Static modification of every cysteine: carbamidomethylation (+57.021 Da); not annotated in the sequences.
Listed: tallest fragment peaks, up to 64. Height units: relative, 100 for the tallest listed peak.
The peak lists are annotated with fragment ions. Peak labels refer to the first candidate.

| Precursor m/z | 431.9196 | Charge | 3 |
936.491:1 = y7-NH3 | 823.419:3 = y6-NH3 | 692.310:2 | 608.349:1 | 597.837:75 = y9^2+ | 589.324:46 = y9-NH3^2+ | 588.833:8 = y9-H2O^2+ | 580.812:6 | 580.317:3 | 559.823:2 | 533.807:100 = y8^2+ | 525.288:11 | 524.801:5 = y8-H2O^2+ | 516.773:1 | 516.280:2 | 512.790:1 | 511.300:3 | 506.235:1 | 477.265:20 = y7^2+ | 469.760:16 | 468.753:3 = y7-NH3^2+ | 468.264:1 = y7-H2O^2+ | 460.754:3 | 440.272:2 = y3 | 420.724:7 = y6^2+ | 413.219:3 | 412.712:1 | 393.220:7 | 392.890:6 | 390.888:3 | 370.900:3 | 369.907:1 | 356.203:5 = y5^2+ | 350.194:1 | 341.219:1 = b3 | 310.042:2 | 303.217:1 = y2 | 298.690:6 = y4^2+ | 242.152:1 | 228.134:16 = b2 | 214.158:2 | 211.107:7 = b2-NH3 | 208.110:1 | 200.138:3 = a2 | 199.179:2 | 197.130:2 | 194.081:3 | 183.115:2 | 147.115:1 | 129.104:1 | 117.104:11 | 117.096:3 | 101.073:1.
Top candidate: VQLIEDRHRK [0.99]
PTMs: none
Monoisotopic mass: 1292.7313 Da
Precursor error: +4.4 ppm
Share of listed intensity explained: 74%
Measured neutral mass: 1292.737 Da
Stretches of unproven order: R9-K10

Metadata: Organism: Homo sapiens. The protease used was trypsin. Fragmentation by HCD.